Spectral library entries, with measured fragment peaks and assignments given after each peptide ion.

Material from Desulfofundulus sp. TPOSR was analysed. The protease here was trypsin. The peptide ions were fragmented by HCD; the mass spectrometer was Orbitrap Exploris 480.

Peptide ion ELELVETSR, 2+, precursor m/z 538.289
[101.072]=5
[102.055]=26 a1
[104.053]=3
[110.072]=5
[120.081]=25
[129.066]=5
[129.103]=22
[136.076]=18
[147.114]=6
[157.134]=7
[158.093]=3 y1-NH3
[172.109]=3
[175.120]=19 y1
[185.130]=8
[185.166]=7
[197.129]=30
[201.124]=11 internal VE-CO
[207.113]=3
[215.140]=69 a2
[225.124]=24 b2-H2O
[229.120]=9 internal VE
[243.135]=34 b2
[244.167]=4
[245.125]=5 y2-NH3
[249.124]=3
[262.153]=5 y2
[272.173]=7
[283.145]=4
[324.194]=5
[326.172]=4
[346.173]=5 y3-NH3
[354.168]=29 b3-H2O
[363.201]=25 y3
[372.179]=14 b3
[390.148]=5
[395.227]=3
[421.247]=4
[439.256]=5
[467.250]=10 b4-H2O
[474.231]=6 y4-H2O
[492.243]=91 y4
[497.245]=3
[572.311]=3
[591.311]=100 y5
[610.334]=3
[661.345]=5
[662.343]=10
[686.364]=3
[704.249]=5
[704.397]=71 y6
[733.380]=10
[764.331]=3
[773.406]=5
[779.286]=14
[790.422]=4
[809.375]=4
[815.438]=10
[833.440]=81 y7
[840.385]=4
[846.459]=5
[887.433]=14
[903.483]=4
[919.474]=3
[946.514]=5
Conf.: almost certain, 99%

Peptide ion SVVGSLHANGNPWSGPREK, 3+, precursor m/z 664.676
[100.387]=3
[110.072]=6 immonium H
[120.081]=4
[129.103]=14 y1-H2O
[130.066]=4
[159.113]=100 a2
[186.124]=7
[187.108]=49 b2
[244.130]=3 internal VGS
[256.145]=7 internal PW-CO
[284.138]=5 internal PW
[286.176]=5 b3
[395.204]=4 internal GSLH
[430.229]=3 b5
[466.256]=3
[478.753]=26 y8 2+
[494.286]=5
[518.770]=3 b11 2+
[529.311]=6 y4
[545.273]=4
[558.825]=19
[565.308]=5
[569.621]=4 y16 3+
[586.332]=20 y5
[596.971]=3
[602.641]=17 y17 3+
[613.356]=3
[655.356]=4 y6-H2O
[655.850]=4
[656.348]=6
[656.847]=11
[657.336]=3
[673.365]=58 y6
[680.375]=3 b7
[716.841]=5 y13-NH3 2+
[725.356]=26 y13 2+
[751.346]=7
[760.435]=5
[781.895]=7 y14 2+
[825.410]=8 y15 2+
[839.410]=4
[844.918]=5 y16-H2O 2+
[845.414]=13 y16-NH3 2+
[850.420]=13 b17-NH3 2+
[853.925]=46 y16 2+
[859.442]=15 y7
[873.520]=5
[886.443]=3
[894.458]=7 y17-H2O 2+
[894.947]=23 y17-NH3 2+
[903.460]=79 y17 2+
[922.474]=5 b10
[939.477]=3 y8-NH3
[956.498]=25 y8
[988.546]=17
[1008.536]=3
[1019.507]=4
[1036.520]=33 b11
[1054.546]=7
[1116.645]=10
[1127.556]=5 y10
[1241.609]=9 y11
[1242.593]=4
[1312.644]=10 y12
Conf.: almost certain, 99%

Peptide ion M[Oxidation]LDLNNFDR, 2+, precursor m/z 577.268
[110.072]=5
[120.082]=5 immonium F
[129.103]=17
[136.076]=80
[141.103]=4
[143.119]=3
[147.114]=4
[157.135]=3
[158.094]=3 y1-NH3
[159.093]=4
[169.134]=20
[171.114]=3
[175.120]=27 y1
[183.151]=3
[185.129]=4
[197.130]=5 b2-CH4SO
[199.109]=3
[201.125]=5
[211.146]=3
[226.156]=5
[233.133]=49 a2
[235.145]=83
[261.128]=17 b2
[263.140]=27
[265.120]=8
[288.136]=4
[290.148]=5 y2
[293.115]=10
[312.156]=5 b3-CH4SO
[345.226]=18
[352.189]=3
[376.155]=16 b3
[392.184]=5
[437.215]=6 y3
[474.268]=15
[508.747]=12
[518.252]=3
[520.810]=4
[536.760]=5
[545.272]=15 precursor-CH4SO 2+
[551.259]=12 y4
[568.757]=5 precursor-NH3 2+
[608.291]=3
[644.377]=10
[648.274]=6 y5-NH3
[660.349]=26
[665.303]=28 y5
[676.270]=4
[743.449]=12
[744.422]=3
[761.396]=55
[778.388]=33 y6
[785.426]=3
[842.517]=6
[872.430]=17
[876.392]=5 y7-NH3
[890.441]=100
[893.415]=73 y7
[903.410]=3
[943.560]=9
[1006.505]=12 y8
[1016.482]=27
[1035.493]=4
[1053.506]=29
Conf.: highly likely, 90%

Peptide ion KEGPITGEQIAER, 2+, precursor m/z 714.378
[101.108]=13 a1
[117.683]=4
[129.103]=71
[141.103]=6
[155.083]=14 internal GP
[175.120]=20 y1
[183.150]=6
[205.720]=5
[232.093]=4
[240.136]=36 b2-H2O
[258.146]=9 b2
[315.167]=8 b3
[351.203]=7
[369.217]=8 internal GPIT
[375.199]=6 y3
[488.283]=8 y4
[497.311]=9 a5
[525.309]=11 b5
[557.301]=13 y10 2+
[585.812]=17 y11 2+
[608.328]=8 b6-H2O
[616.341]=10 y5
[626.351]=13 b6
[650.339]=5 y12 2+
[655.322]=6
[681.882]=5
[692.374]=7
[696.381]=5
[696.851]=7
[697.364]=7
[705.375]=23 precursor-H2O 2+
[705.875]=46 precursor-NH3 2+
[745.381]=6 y6
[802.409]=63 y7
[903.457]=91 y8
[1016.535]=16 y9
[1113.601]=36 y10
[1124.588]=7 b11
[1170.617]=100 y11
[1282.666]=6
[1299.665]=63 y12
Conf.: highly likely, 90%